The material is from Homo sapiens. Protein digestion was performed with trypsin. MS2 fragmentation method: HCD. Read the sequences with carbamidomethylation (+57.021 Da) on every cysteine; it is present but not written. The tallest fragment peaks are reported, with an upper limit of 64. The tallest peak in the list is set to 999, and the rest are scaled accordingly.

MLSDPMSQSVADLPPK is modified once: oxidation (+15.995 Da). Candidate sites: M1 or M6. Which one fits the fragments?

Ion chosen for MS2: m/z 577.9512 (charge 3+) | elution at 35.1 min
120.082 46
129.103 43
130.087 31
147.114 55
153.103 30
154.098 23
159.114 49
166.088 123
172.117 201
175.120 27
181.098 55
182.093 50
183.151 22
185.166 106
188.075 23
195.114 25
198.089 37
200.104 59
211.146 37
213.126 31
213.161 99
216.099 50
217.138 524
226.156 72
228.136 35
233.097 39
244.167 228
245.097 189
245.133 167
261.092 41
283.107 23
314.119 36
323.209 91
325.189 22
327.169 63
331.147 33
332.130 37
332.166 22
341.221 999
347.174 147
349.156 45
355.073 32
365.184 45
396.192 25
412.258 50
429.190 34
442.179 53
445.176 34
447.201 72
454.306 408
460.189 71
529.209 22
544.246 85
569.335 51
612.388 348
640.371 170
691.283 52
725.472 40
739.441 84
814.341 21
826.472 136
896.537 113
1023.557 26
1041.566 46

The modification is placed on M6, which gives MLSDPM(ox)SQSVADLPPK. Agreement with b2 at 245.133, b3 at 332.166 and b5 at 544.246 is found for M6 but not for M1.

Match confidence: 99%
Labelled peaks: {"129.10": "y1-H2O", "130.09": "y1-NH3", "147.11": "y1", "183.15": "int. LP-CO", "195.11": "int. PP", "198.09": "int. SQ-H2O", "211.15": "int. LP", "216.10": "int. SQ", "217.14": "a2", "226.16": "y2-H2O", "244.17": "y2", "245.10": "int. PM(ox)", "245.13": "b2", "314.12": "int. PM(ox)S-H2O", "323.21": "y3-H2O", "332.13": "int. PM(ox)S", "332.17": "b3", "341.22": "y3", "454.31": "y4", "460.19": "int. PM(ox)SQ", "544.25": "b5", "569.34": "y5", "640.37": "y6", "691.28": "b6", "739.44": "y7", "826.47": "y8", "1023.56": "y10-H2O", "1041.57": "y10"}